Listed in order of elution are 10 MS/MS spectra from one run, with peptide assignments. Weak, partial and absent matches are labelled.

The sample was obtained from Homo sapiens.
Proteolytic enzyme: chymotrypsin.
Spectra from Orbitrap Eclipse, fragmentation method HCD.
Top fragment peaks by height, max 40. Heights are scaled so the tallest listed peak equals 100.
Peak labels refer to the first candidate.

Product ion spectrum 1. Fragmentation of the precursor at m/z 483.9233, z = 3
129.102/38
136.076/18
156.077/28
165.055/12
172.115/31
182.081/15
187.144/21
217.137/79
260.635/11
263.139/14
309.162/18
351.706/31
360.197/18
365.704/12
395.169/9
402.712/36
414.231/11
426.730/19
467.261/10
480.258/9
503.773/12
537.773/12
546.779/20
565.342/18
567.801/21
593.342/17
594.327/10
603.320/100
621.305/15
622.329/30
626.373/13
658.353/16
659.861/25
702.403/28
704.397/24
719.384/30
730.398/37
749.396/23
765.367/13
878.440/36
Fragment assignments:
* 217.14 = a(2)+
* 503.77 = y(8)++
* 567.80 = y(10)++
* 603.32 = y(11)++
* 621.31 = y(5)+
* 659.86 = y(12)++
* 749.40 = y(6)+
* 878.44 = y(7)+
Proposed peptide: MIAGAKEKMRSDL
Chance of being right: 0.99
Other candidates: none
Calculated monoisotopic mass: 1448.7480 Da
Precursor mass error: +0.1 ppm
Share of listed intensity explained: 33%
Measured neutral mass: 1448.748 Da

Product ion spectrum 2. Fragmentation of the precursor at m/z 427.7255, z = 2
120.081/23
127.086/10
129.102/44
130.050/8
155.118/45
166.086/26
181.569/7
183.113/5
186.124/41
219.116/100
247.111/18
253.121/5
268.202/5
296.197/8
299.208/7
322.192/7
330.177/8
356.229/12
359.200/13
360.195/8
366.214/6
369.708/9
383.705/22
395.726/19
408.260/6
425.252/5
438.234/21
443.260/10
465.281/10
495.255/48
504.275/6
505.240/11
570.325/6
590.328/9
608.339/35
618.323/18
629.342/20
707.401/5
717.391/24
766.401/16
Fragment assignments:
* 120.08 = imm. F
* 166.09 = y(1)+
* 183.11 = b(2)-CH4SO+
* 186.12 = int(GK)
* 219.12 = a(2)+
* 247.11 = b(2)+
* 253.12 = y(2)+
* 296.20 = b(3)-CH4SO+
* 299.21 = int(LGK)
* 330.18 = int(GKGS)
* 356.23 = int(LGKG)
* 360.20 = b(3)+
* 395.73 = prec-CH4SO++
* 438.23 = y(4)+
* 495.26 = y(5)+
* 590.33 = y(6)-H2O+
* 608.34 = y(6)+
* 707.40 = y(7)+
Proposed peptide: M[+15.9949]VLGKGSF
Chance of being right: 0.99
Other candidates: none
Calculated monoisotopic mass: 853.4368 Da
Precursor mass error: -0.4 ppm
Share of listed intensity explained: 56%
Measured neutral mass: 853.436 Da

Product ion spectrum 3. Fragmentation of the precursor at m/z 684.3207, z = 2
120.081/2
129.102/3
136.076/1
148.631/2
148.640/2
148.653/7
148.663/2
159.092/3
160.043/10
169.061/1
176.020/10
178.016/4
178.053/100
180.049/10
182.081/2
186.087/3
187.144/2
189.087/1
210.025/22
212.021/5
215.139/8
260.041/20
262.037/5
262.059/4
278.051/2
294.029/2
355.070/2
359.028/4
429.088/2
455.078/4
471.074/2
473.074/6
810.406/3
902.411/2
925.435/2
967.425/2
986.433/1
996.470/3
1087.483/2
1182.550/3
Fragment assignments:
* 136.08 = imm. Y
* 159.09 = imm. W
* 169.06 = b(2)-NH3+
* 182.08 = y(1)+
* 186.09 = b(2)+
* 810.41 = y(7)+
* 925.44 = y(8)+
* 986.43 = b(9)+
* 996.47 = y(9)+
* 1087.48 = b(10)+
* 1182.55 = y(10)+
Proposed peptide: GQWADSRANTVY
Chance of being right: 0.90
Other candidates: none
Calculated monoisotopic mass: 1366.6266 Da
Precursor mass error: +0.2 ppm
Share of listed intensity explained: 10%
Measured neutral mass: 1366.627 Da

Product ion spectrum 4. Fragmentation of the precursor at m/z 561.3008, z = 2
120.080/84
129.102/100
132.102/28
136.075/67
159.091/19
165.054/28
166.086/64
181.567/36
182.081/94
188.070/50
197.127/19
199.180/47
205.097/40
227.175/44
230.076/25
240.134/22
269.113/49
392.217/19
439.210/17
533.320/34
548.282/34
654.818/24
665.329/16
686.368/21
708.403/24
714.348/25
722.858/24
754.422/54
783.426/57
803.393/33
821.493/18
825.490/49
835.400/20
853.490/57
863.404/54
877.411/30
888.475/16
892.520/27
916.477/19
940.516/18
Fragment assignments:
* 136.08 = imm. Y
* 182.08 = y(1)+
* 230.08 = b(2)+
* 269.11 = y(2)+
* 439.21 = y(4)+
* 708.40 = y(6)+
* 754.42 = b(7)+
* 821.49 = y(7)+
* 825.49 = a(8)+
* 853.49 = b(8)+
* 892.52 = y(8)+
* 940.52 = b(9)+
Proposed peptide: NDAIRLAVSY
Chance of being right: 0.99
Other candidates: none
Calculated monoisotopic mass: 1120.5877 Da
Precursor mass error: -0.6 ppm
Share of listed intensity explained: 33%
Measured neutral mass: 1120.587 Da

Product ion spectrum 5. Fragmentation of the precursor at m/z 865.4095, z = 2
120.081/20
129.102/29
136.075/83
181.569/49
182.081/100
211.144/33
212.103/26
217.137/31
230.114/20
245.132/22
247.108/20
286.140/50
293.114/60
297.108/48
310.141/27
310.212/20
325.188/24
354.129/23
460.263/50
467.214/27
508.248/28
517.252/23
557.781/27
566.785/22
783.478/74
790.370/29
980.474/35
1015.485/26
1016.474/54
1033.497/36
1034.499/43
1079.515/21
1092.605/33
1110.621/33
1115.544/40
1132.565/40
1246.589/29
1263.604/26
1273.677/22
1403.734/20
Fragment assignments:
* 120.08 = imm. F
* 136.08 = imm. Y
* 182.08 = y(1)+
* 212.10 = b(2)-H2O+
* 217.14 = int(ML-CO)
* 230.11 = b(2)+
* 245.13 = int(ML)
* 286.14 = int(LGD)
* 297.11 = y(2)+
* 325.19 = b(3)-H2O+
* 354.13 = y(3)+
* 467.21 = y(4)+
* 508.25 = b(10)-H2O++
* 517.25 = b(10)++
* 557.78 = b(11)-H2O++
* 566.79 = b(11)++
* 1015.49 = b(10)-H2O+
* 1016.47 = b(10)-NH3+
* 1033.50 = b(10)+
* 1034.50 = b(10)+ 13C
* 1115.54 = b(11)-NH3+
* 1132.57 = b(11)+
* 1246.59 = b(12)-NH3+
* 1263.60 = b(12)+
Proposed peptide: QTIGKGEFGDVMLGDY
Chance of being right: 0.90
Other candidates: none
Calculated monoisotopic mass: 1728.8029 Da
Precursor mass error: +0.9 ppm
Share of listed intensity explained: 61%
Measured neutral mass: 1728.804 Da

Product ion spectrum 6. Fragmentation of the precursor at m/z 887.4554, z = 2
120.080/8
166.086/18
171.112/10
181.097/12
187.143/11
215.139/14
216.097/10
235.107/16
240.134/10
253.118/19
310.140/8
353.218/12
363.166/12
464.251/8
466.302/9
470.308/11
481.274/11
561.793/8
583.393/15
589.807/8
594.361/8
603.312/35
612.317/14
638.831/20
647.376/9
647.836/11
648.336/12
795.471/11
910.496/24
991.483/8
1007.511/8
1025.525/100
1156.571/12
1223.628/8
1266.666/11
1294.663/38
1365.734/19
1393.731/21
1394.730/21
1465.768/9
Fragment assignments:
* 120.08 = imm. F
* 166.09 = y(1)+
* 171.11 = int(AV)
* 187.14 = a(2)+
* 215.14 = b(2)+
* 216.10 = int(AGS)
* 235.11 = y(2)-H2O+
* 253.12 = y(2)+
* 310.14 = y(3)+
* 363.17 = y(4)-H2O+
* 470.31 = b(4)+
* 561.79 = b(10)++
* 583.39 = b(5)+
* 603.31 = b(11)-H2O++
* 612.32 = b(11)++
* 638.83 = b(12)-H2O++
* 647.84 = b(12)++
* 648.34 = b(12)++ 13C
* 795.47 = b(7)+
* 910.50 = b(8)+
* 1007.51 = b(9)-H2O+
* 1025.53 = b(9)+
* 1223.63 = b(11)+
* 1266.67 = a(12)+
* 1294.66 = b(12)+
* 1365.73 = a(13)+
* 1393.73 = b(13)+
* 1394.73 = b(13)+ 13C
Proposed peptide: TLVRLPDDDPTAVAGSF
Chance of being right: 0.99
Other candidates: none
Calculated monoisotopic mass: 1772.8945 Da
Precursor mass error: +1.0 ppm
Share of listed intensity explained: 81%
Measured neutral mass: 1772.896 Da

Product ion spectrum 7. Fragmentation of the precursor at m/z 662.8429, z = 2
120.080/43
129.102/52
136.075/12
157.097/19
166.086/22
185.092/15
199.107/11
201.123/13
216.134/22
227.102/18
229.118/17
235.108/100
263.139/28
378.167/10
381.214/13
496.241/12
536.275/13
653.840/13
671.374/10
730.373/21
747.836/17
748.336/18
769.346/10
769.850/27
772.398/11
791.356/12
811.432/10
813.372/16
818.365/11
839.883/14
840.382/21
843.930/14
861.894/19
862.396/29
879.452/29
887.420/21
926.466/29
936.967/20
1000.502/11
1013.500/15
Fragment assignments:
* 120.08 = imm. F
* 136.08 = imm. Y
* 166.09 = y(1)+
* 381.21 = y(3)+
* 496.24 = y(4)+
* 536.28 = b(5)-NH3+
* 653.84 = prec-H2O++
* 772.40 = y(6)+
* 811.43 = b(7)-H2O+
* 887.42 = y(7)+
* 926.47 = b(8)-H2O+
* 1000.50 = y(8)+
* 1013.50 = b(9)-H2O+
Proposed peptide: QPVIDYIDSKF
Chance of being right: 0.99
Other candidates: none
Calculated monoisotopic mass: 1323.6711 Da
Precursor mass error: +0.1 ppm
Share of listed intensity explained: 27%
Measured neutral mass: 1323.671 Da

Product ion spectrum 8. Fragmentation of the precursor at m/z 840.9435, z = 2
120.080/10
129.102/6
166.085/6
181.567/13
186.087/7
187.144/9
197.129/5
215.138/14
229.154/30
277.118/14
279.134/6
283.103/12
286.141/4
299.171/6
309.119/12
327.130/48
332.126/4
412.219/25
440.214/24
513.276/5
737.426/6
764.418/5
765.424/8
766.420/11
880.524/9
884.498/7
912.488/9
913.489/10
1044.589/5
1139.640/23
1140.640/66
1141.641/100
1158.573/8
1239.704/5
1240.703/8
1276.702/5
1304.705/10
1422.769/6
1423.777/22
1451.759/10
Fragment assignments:
* 766.42 = b(8)+
Proposed peptide: [-17.0265]-QGKDVAAIAGGLVDAEAL
Chance of being right: 0.45
Other candidates: none
Measured neutral mass: 1679.872 Da

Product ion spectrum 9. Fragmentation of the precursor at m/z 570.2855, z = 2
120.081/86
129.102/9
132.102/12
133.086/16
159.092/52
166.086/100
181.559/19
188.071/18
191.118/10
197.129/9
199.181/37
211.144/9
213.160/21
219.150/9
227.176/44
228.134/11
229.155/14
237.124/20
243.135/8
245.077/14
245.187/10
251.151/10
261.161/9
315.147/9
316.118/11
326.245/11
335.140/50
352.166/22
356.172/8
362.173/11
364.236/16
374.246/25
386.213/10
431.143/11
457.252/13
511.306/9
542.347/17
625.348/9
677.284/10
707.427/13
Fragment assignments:
* 120.08 = imm. F
* 166.09 = y(1)+
* 199.18 = a(2)+
* 227.18 = b(2)+
* 237.12 = y(2)+
* 362.17 = int(FVD)
* 374.25 = b(3)+
* 431.14 = int(DEAD)
Proposed peptide: LLFVDEADAF
Chance of being right: 0.90
Other candidates: none
Calculated monoisotopic mass: 1138.5546 Da
Precursor mass error: +1.6 ppm
Share of listed intensity explained: 42%
Measured neutral mass: 1138.556 Da

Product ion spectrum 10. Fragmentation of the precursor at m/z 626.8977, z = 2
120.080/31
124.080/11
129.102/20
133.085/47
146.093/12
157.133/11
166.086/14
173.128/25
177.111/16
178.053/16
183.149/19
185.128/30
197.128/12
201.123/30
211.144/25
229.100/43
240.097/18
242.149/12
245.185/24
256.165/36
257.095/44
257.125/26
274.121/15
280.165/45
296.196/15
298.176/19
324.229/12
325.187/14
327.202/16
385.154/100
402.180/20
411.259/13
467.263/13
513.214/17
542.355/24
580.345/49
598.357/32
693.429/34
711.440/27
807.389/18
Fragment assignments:
* 157.13 = a(2)+
* 185.13 = b(2)+
* 242.15 = int(LAG)
* 245.19 = y(2)+
* 256.17 = b(3)+
* 280.17 = int(PIS-H2O)
* 298.18 = int(PIS)
* 324.23 = int(LPI)
* 327.20 = int(AALA)
* 411.26 = int(LPIS)
* 542.36 = y(5)+
* 580.35 = b(7)-H2O+
* 598.36 = b(7)+
* 693.43 = b(8)-H2O+
* 711.44 = b(8)+
Proposed peptide: IAALAGTLPISLL
Chance of being right: 0.90
Other candidates: none
Calculated monoisotopic mass: 1251.7802 Da
Precursor mass error: +0.5 ppm
Share of listed intensity explained: 38%
Measured neutral mass: 1251.781 Da